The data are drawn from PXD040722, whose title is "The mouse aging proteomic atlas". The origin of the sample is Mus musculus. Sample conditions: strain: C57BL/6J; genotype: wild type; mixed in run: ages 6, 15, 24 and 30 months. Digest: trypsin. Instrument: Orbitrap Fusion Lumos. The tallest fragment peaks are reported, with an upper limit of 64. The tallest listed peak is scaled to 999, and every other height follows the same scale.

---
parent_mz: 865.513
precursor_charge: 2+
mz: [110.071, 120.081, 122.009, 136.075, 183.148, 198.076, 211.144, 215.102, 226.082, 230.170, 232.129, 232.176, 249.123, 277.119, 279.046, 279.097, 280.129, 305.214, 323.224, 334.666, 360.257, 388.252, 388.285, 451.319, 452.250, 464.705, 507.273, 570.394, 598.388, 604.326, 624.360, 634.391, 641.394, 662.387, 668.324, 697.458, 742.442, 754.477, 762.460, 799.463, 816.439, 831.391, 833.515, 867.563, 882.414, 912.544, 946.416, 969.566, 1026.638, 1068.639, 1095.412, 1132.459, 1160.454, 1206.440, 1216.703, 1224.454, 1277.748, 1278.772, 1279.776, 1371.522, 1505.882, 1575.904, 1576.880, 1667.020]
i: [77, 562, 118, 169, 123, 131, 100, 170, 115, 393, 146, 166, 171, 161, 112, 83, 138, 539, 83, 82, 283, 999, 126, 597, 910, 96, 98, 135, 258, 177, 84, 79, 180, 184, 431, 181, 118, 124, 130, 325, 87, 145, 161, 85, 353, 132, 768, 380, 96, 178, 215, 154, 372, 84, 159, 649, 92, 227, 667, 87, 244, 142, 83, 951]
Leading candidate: [TMTpro]-M[Oxidation]PIVGLGTW[Trp->Kynurenin]K[TMTpro] - 80% or [TMTpro]-M[Oxidation]PLVGLGTW[Trp->Kynurenin]K[TMTpro] - 5%
Precursor neutral mass: 1729.011 Da
Explained peaks for the first candidate:
y(1)	451.319
y(2)	641.394
y(3)	742.442
y(4)	799.463
y(5)	912.544
y(6)	969.566
y(7)	1068.639
y(9)	1278.772
b(1)	452.250
b(3)	662.387
b(3)-CH4SO	598.388
b(4)-CH4SO	697.458
b(5)-CH4SO	754.477
b(6)-CH4SO	867.563
a(3)	634.391
precursor-CH4SO²⁺	833.515
cleaved tag	305.214